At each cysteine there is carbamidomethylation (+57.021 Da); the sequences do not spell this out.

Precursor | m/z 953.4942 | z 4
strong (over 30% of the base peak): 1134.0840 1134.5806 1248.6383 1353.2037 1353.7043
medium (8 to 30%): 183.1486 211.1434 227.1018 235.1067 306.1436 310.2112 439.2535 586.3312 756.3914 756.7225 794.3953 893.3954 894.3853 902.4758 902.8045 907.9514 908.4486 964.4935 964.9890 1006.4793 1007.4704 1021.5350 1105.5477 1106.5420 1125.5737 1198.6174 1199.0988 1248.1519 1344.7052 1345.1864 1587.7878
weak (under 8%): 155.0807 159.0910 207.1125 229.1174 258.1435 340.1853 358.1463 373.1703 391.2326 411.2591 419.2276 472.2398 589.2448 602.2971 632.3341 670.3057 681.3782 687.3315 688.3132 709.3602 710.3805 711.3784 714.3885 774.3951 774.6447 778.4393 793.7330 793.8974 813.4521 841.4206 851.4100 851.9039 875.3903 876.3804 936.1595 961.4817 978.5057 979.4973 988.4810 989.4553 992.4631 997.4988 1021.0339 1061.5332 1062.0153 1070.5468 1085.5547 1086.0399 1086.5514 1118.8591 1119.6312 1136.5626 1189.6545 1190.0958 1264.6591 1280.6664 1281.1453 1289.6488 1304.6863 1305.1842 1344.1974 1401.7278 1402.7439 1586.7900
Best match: YAAISQDSGLVPIVEPEILLDGEHGIDRTFEVAQK via the M+1 peak - 85%
Modifications: none | Formula: C170H269N43O56 | Explained intensity: 64% | Bonds covered: 15 of 34 | Observed mass: 3809.948 Da (M+1 peak) | Residues whose order the peaks leave open: Y1-A2, S5-G9, I13-E15, G22-H24, G25-K35
Labelled peaks: 632.33 = y11^2+, 1586.79 = y14, 793.90 = y14^2+, 851.41 = y15^2+, 907.95 = y16^2+, 964.49 = y17^2+, 1021.03 = y18^2+, 1085.55 = y19^2+, 1134.08 = y20^2+, 756.39 = y20^3+, 1304.69 = y23^2+, 1353.20 = y24^2+, 902.48 = y24^3+, 1402.74 = y25^2+, 235.11 = b2, 306.14 = b3, 419.23 = b4, 893.40 = b9, 1006.48 = b10, 1105.55 = b11, 258.14 = y2-NH3, 1125.57 = y20-NH3^2+, 1190.10 = y21-NH3^2+, 1344.20 = y24-H2O^2+, 875.39 = b9-H2O, 989.46 = b10-NH3, 207.11 = a2, 391.23 = a4, 310.21 = LVP internal, 340.19 = PEI internal, 373.17 = DSGL internal, 439.25 = PIVE internal, 681.38 = PEILLD internal, 756.72 = y20^3+ M+1, 794.40 = y14^2+ M+1, 851.90 = y15^2+ M+1, 902.80 = y24^3+ M+1, 908.45 = y16^2+ M+1, 964.99 = y17^2+ M+1, 1021.54 = y18^2+ M+1, 1106.54 = b11 M+1, 1134.58 = y20^2+ M+1, 1305.18 = y23^2+ M+1, 1344.71 = y24-H2O^2+ M+1, 1353.70 = y24^2+ M+1, 1587.79 = y14 M+1

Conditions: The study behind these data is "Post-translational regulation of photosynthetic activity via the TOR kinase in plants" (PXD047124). Taxon: Nicotiana benthamiana. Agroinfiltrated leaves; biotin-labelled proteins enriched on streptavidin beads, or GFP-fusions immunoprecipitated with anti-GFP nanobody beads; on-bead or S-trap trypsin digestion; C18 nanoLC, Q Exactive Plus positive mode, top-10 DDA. Conditions of this sample: material: leaf; treatment: vehicle (DMSO). Proteins were digested with trypsin. MS/MS fragmentation: HCD.